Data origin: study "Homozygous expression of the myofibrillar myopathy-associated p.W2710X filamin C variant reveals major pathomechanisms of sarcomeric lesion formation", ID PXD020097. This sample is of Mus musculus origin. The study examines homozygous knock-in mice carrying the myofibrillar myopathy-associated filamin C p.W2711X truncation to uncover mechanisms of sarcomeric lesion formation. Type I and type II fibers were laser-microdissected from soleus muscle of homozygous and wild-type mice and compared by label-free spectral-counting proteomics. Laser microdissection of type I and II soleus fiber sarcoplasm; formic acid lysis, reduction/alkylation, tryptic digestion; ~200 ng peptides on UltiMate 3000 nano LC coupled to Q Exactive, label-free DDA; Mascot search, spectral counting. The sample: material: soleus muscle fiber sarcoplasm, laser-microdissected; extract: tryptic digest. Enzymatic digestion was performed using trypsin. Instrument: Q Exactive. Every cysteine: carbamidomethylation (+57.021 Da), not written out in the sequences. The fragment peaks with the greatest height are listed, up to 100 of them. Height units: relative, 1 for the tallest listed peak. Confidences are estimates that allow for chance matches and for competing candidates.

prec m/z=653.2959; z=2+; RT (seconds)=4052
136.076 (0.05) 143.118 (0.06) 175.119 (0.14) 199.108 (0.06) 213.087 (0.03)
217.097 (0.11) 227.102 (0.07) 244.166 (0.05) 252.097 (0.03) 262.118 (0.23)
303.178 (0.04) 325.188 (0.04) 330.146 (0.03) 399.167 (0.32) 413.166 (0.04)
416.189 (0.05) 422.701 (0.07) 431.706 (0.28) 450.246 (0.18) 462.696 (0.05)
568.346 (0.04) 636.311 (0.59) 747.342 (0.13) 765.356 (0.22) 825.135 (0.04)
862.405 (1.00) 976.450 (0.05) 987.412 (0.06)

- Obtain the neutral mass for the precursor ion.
  1304.577 Da, which is the difference m/z − 1.00728 multiplied by 2.

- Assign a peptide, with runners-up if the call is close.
  (pyro)-QAFNPEGEFQR [high, 99%]

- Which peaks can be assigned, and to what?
  m/z 175.119: y1
m/z 303.178: y2
m/z 450.246: y3
m/z 636.311: y5
m/z 765.356: y6
m/z 862.405: y7
m/z 431.706: y7^2
m/z 976.450: y8
m/z 330.146: b3
m/z 747.342: y6-H2O
m/z 422.701: y7-H2O^2
m/z 199.108: internal-PE-CO
m/z 227.102: internal-PE
m/z 262.118: internal-FN
m/z 413.166: internal-PEGE

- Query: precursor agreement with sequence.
  m/z calculated: 653.2966. Resulting error: -1.0 ppm.

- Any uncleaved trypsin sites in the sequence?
  Zero.

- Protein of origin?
  Myotilin (Myot, Q9JIF9), residues 473 to 483.

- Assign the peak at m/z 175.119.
  The ion at m/z 175.119 is y1, corresponding to the last residue (R), charge 1+.